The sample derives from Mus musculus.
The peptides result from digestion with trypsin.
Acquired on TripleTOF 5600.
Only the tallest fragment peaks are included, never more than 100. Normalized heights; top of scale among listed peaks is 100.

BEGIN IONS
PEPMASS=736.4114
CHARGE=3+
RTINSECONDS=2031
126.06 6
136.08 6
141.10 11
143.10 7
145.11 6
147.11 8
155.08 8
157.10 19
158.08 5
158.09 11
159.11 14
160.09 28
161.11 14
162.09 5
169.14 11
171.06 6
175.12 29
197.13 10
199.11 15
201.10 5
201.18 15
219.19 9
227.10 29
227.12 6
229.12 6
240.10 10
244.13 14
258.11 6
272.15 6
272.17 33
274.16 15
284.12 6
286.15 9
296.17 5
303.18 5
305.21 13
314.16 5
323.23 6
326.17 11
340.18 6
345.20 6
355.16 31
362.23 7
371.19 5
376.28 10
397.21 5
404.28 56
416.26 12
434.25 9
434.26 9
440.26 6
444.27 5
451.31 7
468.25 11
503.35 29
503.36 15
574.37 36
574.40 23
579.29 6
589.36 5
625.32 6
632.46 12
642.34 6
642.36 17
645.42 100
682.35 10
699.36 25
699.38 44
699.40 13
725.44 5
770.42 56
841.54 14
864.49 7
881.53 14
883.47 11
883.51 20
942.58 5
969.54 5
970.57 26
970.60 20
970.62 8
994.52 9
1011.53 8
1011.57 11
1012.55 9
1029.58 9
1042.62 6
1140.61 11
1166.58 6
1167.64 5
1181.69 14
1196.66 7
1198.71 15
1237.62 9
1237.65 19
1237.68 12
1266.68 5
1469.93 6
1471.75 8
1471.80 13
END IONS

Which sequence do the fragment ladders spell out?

Given a precursor m/z of 736.4114 and a charge of 3+, the neutral mass equals 2206.212 Da.

y-ion ladder, read starting at the C-terminus, from H2O plus a proton (19.018):
y1 175.12: +156.10 = R
y2 303.18: +128.06 = Q
y3 416.26: +113.08 = L/I
y5 642.36: +226.10 = possibly E + P
y6 699.38: +57.02 = G
y7 770.42: +71.04 = A
y8 883.51: +113.09 = L/I
y9 1011.57: +128.06 = Q
y10 1140.61: +129.04 = E
y11 1237.65: +97.04 = P
Between the last y ion and the whole peptide (MH+): 969.57 = residues left unassigned

From a start of one proton (1.007), the b ions read from the N-terminal end:
b1 404.28: +403.27 = V with the terminal +304.21
b2 503.35: +99.07 = V
b3 574.40: +71.05 = A
b4 645.42: +71.02 = A
b6 841.54: +196.12 = possibly P + V
b7 970.60: +129.06 = E

What the steps support is (+304.21)-VVAA{196.12}EPEQLAG{226.10}LQR; they leave the rest open. L = Leu or Ile.

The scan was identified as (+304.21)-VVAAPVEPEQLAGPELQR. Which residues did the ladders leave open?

196.12 Da is PV, whose residues add up to 196.121.
226.10 Da is PE, whose residues add up to 226.095.
Whole peptide: calculated 2206.226 Da, measured 2206.212.

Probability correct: 99%
What each peak is: 158.09 [y1-NH3]; 175.12 [y1]; 286.15 [y2-NH3]; 303.18 [y2]; 326.17 [int PVE]; 355.16 [int PEQ]; 376.28 [a1]; 397.21 [int APVE]; 404.28 [b1]; 416.26 [y3]; 503.35 [b2]; 574.40 [b3]; 625.32 [y5-NH3]; 642.36 [y5]; 645.42 [b4]; 682.35 [y6-NH3]; 699.38 [y6]; 770.42 [y7]; 841.54 [b6]; 883.51 [y8]; 970.60 [b7]; 994.52 [y9-NH3]; 1011.57 [y9]; 1140.61 [y10]; 1196.66 [b9]; 1237.65 [y11]